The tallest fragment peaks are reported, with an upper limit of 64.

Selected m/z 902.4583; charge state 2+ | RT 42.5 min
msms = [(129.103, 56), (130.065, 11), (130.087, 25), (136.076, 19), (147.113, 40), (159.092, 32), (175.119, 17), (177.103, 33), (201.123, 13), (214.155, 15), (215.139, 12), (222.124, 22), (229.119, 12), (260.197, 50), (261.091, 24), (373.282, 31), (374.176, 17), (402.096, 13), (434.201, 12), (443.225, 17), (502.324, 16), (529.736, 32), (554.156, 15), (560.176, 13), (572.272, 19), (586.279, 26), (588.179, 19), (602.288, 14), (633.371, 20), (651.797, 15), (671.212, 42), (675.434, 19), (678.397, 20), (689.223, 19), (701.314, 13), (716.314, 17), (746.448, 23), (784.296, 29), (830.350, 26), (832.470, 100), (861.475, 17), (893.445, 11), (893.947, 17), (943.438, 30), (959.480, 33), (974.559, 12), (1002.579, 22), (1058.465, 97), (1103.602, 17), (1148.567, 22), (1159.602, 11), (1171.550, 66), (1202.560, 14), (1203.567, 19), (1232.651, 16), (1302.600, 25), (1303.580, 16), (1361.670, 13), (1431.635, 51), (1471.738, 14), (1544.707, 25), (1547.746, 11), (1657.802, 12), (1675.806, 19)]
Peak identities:
129.103: y1-H2O
130.087: y1-NH3
147.113: y1
201.123: int. ID-CO
229.119: int. ID
260.197: y2
261.091: int. ME
373.282: y3
374.176: int. IME
443.225: b5
502.324: y4
529.736: b10^2
572.272: b6
586.279: b11^2
633.371: y5
651.797: b12^2
701.314: b7
716.314: b13^2
746.448: y6
830.350: b8
861.475: y7
893.445: p-H2O^2
893.947: p-NH3^2
943.438: b9
974.559: y8
1058.465: b10
1103.602: y9
1171.550: b11
1232.651: y10
1302.600: b12
1431.635: b13
1544.707: b14
1547.746: y13
1657.802: b15
1675.806: y15
Putative peptide: KGAGEEEEIDIMELLK 99%
Theoretical neutral mass: 1802.8972 Da | Error: +2.7 ppm | Explained intensity: 59% | Backbone bonds with an ion: 13 of 15 | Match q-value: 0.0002

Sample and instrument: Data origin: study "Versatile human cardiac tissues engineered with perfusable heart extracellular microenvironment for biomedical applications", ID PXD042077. The sample analysed here came from Sus scrofa domesticus. Proteins were digested with trypsin. Mass spectrometer: Q Exactive HF. Fragmentation method: HCD.